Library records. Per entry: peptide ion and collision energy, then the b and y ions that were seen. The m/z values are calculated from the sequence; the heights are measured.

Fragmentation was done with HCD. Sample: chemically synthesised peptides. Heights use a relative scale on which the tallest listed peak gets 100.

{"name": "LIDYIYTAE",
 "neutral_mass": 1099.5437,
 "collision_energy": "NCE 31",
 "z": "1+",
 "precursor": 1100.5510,
 "mz_values": [148.060,219.098,227.175,320.145,342.202,483.209,505.266,618.350,781.413,882.461],
 "intensity_values": [4,10,26,6,100,5,71,13,2,1],
 "assignment": ["y1","y2","b2","y3","b3","y4","b4","b5","b6","b7"]}

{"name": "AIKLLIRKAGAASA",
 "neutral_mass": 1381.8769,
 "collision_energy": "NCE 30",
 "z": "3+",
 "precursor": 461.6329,
 "mz_values": [177.087,185.128,248.124,313.223,479.296,504.358,532.869,535.838,539.392,568.387,599.885,603.906,647.422,656.427,844.500,957.584,1070.668],
 "intensity_values": [41,12,2,2,5,2,7,22,3,13,100,18,12,13,2,2,2],
 "assignment": ["y2","b2","y3","b3","y10 2+","b9 2+","b10 2+","y11 2+","b5","b11 2+","y12 2+","b12 2+","b13 2+","y13 2+","y9","y10","y11"]}

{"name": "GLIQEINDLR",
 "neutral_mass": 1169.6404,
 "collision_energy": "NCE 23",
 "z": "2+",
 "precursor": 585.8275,
 "mz_values": [171.113,175.119,284.197,288.203,403.230,412.255,444.233,500.775,517.273,541.298,630.357,654.382,759.400,883.452,887.458,996.536,1000.542],
 "intensity_values": [13,7,29,21,8,12,31,65,32,14,46,7,82,4,100,2,16],
 "assignment": ["b2","y1","b3","y2","y3","b4","y7 2+","y8 2+","y4","b5","y5","b6","y6","b8","y7","b9","y8"]}

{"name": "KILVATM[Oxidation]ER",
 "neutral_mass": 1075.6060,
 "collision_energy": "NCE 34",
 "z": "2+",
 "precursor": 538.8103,
 "mz_values": [175.119,242.186,304.162,355.270,451.197,454.339,552.245,623.282,722.350,835.434,948.518],
 "intensity_values": [19,26,2,17,2,7,17,57,52,100,26],
 "assignment": ["y1","b2","y2","b3","y3","b4","y4","y5","y6","y7","y8"]}

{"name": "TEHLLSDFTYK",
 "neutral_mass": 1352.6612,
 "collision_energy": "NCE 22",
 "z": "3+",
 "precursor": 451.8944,
 "mz_values": [147.113,206.116,231.098,241.124,279.650,297.666,310.176,337.163,341.182,368.156,380.679,398.695,411.224,437.221,472.230,481.241,522.753,558.292,562.293,594.325,626.814,673.319,681.357,760.351,796.384,873.435,943.452,986.519],
 "intensity_values": [11,1,2,2,24,22,18,9,13,26,26,29,58,4,1,47,4,61,13,26,24,50,11,100,31,6,3,4],
 "assignment": ["y1","y3 2+","b2","b4 2+","y4 2+","b5 2+","y2","y5 2+","b6 2+","b3","y6 2+","b7 2+","y3","y7 2+","b8 2+","b4","b9 2+","y4","y9 2+","b5","y10 2+","y5","b6","y6","b7","y7","b8","y8"]}

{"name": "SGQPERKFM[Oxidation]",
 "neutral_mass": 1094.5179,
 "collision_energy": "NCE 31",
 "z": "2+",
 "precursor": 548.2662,
 "mz_values": [145.061,166.053,273.119,313.122,412.210,441.217,465.743,476.239,504.750,597.318,655.316,726.360,783.411,823.413,930.479],
 "intensity_values": [18,28,19,10,54,2,17,6,11,6,2,3,12,100,8],
 "assignment": ["b2","y1","b3","y2","y6 2+","y3","b8 2+","y7 2+","y8 2+","y4","b6","y5","b7","y6","b8"]}

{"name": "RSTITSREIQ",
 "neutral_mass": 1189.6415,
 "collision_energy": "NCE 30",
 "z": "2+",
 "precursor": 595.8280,
 "mz_values": [147.076,260.160,401.730,458.272,466.251,522.793,733.384,846.468,947.516,1034.548],
 "intensity_values": [94,22,33,17,89,100,17,17,39,33],
 "assignment": ["y1","y2","b7 2+","b4","b8 2+","b9 2+","y6","y7","y8","y9"]}

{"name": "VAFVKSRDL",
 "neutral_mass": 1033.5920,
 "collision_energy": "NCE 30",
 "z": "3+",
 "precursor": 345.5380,
 "mz_values": [132.102,171.113,309.682,318.181,359.216,403.230,432.751,468.269,490.262,618.357,717.425,864.494],
 "intensity_values": [2,8,12,3,21,5,23,31,53,100,58,4],
 "assignment": ["y1","b2","y5 2+","b3","y6 2+","y3","y7 2+","y8 2+","y4","y5","y6","y7"]}